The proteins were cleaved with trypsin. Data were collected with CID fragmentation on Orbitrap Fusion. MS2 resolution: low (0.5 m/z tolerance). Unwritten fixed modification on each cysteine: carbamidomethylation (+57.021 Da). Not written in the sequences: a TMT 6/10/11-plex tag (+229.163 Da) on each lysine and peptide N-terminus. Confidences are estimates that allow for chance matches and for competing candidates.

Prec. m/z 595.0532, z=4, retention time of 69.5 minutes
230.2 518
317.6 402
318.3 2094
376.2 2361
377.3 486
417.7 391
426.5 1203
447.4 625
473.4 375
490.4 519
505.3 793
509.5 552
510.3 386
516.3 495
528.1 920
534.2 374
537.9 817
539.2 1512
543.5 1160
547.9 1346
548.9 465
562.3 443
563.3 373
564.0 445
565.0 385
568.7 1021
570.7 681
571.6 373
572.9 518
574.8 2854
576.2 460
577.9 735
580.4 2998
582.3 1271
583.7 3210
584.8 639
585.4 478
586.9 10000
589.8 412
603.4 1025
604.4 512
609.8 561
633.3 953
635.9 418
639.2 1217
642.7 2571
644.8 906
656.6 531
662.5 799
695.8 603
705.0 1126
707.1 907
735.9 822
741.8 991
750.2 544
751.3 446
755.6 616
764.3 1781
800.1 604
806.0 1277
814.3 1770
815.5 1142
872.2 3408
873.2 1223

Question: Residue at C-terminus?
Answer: K, that is, lysine.

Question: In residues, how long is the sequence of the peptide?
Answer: 17 residues.

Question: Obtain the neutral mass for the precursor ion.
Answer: Applying (m/z − 1.00728) × 4 yields 2376.184 Da.

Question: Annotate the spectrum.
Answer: 376.2 y1 +K; 447.4 y2 +A; 534.2 y3 +S; 528.1 y8++; 642.7 y10++ +DN; 707.1 y11++ +E; 764.3 y12++ +N; 814.3 y13++ +T; 543.5 y13+++; 490.4 b2 +IM[+15.9949]; 603.4 b3 +L; 516.3 y3-H2O; 377.3 y1 M+1; 604.4 b3 M+1

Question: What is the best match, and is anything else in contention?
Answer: IM[+15.9949]LFTNEDNPHGNDSAK (0.99)

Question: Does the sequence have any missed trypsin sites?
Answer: Missed sites: 0.

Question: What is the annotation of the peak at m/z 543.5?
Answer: Peak at m/z 543.5, assigned y13+++: the last 13 residues (TNEDNPHGNDSAK), charge 3+.